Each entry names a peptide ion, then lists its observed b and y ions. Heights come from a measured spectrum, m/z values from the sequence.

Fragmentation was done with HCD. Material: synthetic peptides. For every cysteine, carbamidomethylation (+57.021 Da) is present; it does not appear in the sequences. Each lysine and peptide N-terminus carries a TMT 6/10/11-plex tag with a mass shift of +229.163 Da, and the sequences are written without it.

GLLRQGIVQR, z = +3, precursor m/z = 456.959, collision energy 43
400.276 <100>(b2) 175.119 <88>(y1) 427.774 <50>(b6++) 572.352 <43>(y5) 287.192 <42>(b1) 402.246 <37>(y3)
484.316 <34>(b7++) 513.360 <34>(b3) 700.410 <27>(y6) 335.234 <21>(b4++) 303.178 <20>(y2) 515.330 <12>(y4)
597.880 <10>(b9++) 533.850 <9>(b8++) 399.263 <8>(b5++) 485.301 <5>(y8++) 669.461 <5>(b4) 541.843 <3>(y9++)
854.541 <3>(b6) 967.625 <3>(b7)

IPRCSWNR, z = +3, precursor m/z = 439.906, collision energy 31
175.119 <100>(y1) 343.254 <93>(b1) 572.300 <90>(b7++) 488.233 <64>(y7++) 562.273 <60>(y4) 722.304 <52>(y5)
475.241 <47>(y3) 298.708 <43>(b3++) 422.239 <33>(b5++) 515.279 <30>(b6++) 289.162 <28>(y2) 378.723 <8>(b4++)

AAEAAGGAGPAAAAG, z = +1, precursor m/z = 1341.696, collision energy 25
828.441 <100>(b8) 1195.627 <71>(b13) 1124.590 <70>(b12) 885.463 <67>(b9) 643.361 <58>(b5) 1266.664 <58>(b14)
1053.553 <39>(b11) 757.404 <32>(b7) 700.383 <28>(b6) 572.324 <26>(b4) 501.287 <23>(b3) 699.342 <9>(y10)
372.244 <8>(b2) 457.241 <8>(y6) 514.262 <8>(y7) 770.379 <7>(y11) 301.207 <6>(b1) 642.321 <5>(y9)
841.416 <5>(y12) 1041.496 <5>(y14) 585.299 <3>(y8) 982.516 <3>(b10) 970.459 <2>(y13)

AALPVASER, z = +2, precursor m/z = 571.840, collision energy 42
485.328 <100>(b3) 175.119 <67>(y1) 372.244 <67>(b2) 658.352 <36>(y6) 301.207 <35>(b1) 681.450 <24>(b5)
842.473 <15>(y8) 752.487 <10>(b6) 771.436 <8>(y7) 582.381 <7>(b4) 462.231 <6>(y4) 304.162 <5>(y2)
391.194 <5>(y3) 839.519 <4>(b7) 561.299 <2>(y5) 329.680 <1>(y6++)

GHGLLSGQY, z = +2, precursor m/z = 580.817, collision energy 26
490.280 <100>(b8++) 707.440 <35>(b5) 594.356 <30>(b4) 851.494 <19>(b7) 354.224 <16>(b5++) 794.472 <16>(b6)
397.740 <13>(b6++) 481.272 <11>(b3) 297.682 <10>(b4++) 426.250 <9>(b7++) 979.552 <8>(b8) 182.081 <7>(y1)
424.251 <6>(b2) 310.140 <5>(y2) 454.193 <5>(y4) 367.161 <3>(y3) 567.277 <3>(y5) 737.383 <1>(y7)

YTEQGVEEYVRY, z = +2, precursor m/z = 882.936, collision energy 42
808.404 <100>(b5) 393.234 <81>(b1) 623.324 <58>(b3) 437.251 <47>(y3) 494.281 <38>(b2) 751.382 <37>(b4)
600.314 <35>(y4) 1036.515 <35>(b7) 907.472 <34>(b6) 1165.557 <31>(b8) 729.357 <25>(y5) 338.182 <20>(y2)
1372.638 <17>(y11) 1142.548 <14>(y9) 1014.489 <13>(y8) 1271.590 <8>(y10) 1328.621 <7>(b9) 1427.689 <7>(b10)
858.399 <6>(y6) 957.468 <4>(y7) 182.081 <3>(y1) 792.399 <3>(b11++) 479.237 <1>(y7++)